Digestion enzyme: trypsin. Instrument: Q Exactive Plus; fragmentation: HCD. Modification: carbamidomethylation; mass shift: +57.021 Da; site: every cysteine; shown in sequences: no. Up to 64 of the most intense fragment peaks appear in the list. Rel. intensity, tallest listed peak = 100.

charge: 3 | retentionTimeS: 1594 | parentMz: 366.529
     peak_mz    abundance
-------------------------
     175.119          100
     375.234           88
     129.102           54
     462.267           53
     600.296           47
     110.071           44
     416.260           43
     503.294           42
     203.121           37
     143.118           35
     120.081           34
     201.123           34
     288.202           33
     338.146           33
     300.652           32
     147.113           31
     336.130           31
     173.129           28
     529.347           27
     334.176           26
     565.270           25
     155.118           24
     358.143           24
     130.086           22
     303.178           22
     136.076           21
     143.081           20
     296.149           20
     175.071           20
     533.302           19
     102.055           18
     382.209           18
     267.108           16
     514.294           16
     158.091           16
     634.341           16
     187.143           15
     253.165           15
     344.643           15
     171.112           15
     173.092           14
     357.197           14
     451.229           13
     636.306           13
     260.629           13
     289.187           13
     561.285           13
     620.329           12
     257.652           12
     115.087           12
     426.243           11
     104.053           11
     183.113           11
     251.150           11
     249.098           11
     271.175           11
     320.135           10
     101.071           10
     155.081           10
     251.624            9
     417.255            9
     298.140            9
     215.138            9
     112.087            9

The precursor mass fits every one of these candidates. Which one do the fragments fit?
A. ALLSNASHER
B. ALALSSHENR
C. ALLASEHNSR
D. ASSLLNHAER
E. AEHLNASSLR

Best fit: E

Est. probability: 99%
Fragment matches:
y1 175.119
y3 375.234
y4 462.267
imm(H) 110.071
y2 288.202
b3 338.146
b5 565.270
y5 533.302
imm(E) 102.055
y1-NH3 158.091
a2 173.092
b4 451.229
b6 636.306
y2-NH3 271.175
b3-H2O 320.135
imm(R-NH3) 112.087